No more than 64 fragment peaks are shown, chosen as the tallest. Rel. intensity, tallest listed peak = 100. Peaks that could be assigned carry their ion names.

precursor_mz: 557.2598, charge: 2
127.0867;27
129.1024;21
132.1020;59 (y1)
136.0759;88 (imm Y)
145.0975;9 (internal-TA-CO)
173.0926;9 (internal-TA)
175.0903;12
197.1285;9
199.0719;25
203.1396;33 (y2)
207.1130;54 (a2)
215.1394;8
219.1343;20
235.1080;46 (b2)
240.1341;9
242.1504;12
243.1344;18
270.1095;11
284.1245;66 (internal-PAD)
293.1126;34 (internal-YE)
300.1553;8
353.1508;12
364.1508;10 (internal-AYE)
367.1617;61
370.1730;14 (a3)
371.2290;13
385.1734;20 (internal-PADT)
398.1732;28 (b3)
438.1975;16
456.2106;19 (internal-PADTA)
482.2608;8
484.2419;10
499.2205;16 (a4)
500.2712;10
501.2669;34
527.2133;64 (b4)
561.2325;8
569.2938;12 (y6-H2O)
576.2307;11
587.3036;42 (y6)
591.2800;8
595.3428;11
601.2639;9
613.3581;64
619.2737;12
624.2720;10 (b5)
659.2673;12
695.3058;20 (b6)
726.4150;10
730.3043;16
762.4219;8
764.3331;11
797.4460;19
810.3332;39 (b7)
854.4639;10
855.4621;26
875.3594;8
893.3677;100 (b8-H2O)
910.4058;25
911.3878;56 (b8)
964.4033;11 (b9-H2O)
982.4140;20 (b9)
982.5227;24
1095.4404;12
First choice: YAYEPADTAL
Probability: 99%
Alternative assignments: -
PTMs: none
Error: +2.2 ppm
Share of listed intensity explained: 58%
Cleavages seen: 8 of 9
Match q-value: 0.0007
Precursor neutral mass: 1112.505 Da
Looks chimeric with: KEIELPSGQL, charge 2, m/z 557.31; its peaks: b3 371.2290, b4 500.2712, y5 501.2669, b5 613.3581, b7 797.4460, b8 854.4639, b9 982.5227

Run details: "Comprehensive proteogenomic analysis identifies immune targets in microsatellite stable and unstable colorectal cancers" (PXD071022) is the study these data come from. The sample derives from Homo sapiens. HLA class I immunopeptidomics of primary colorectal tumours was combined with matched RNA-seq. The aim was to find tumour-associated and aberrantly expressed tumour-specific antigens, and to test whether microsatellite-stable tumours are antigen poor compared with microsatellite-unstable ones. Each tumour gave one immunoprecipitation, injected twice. Experimental condition: material: primary tumor tissue (colon); clinical group: colorectal adenocarcinoma; extract: HLA class I peptides (W6/32 immunoprecipitation). Was there a digestion step? No, the peptides were measured without protease treatment. Analysis was carried out on Orbitrap Ascend.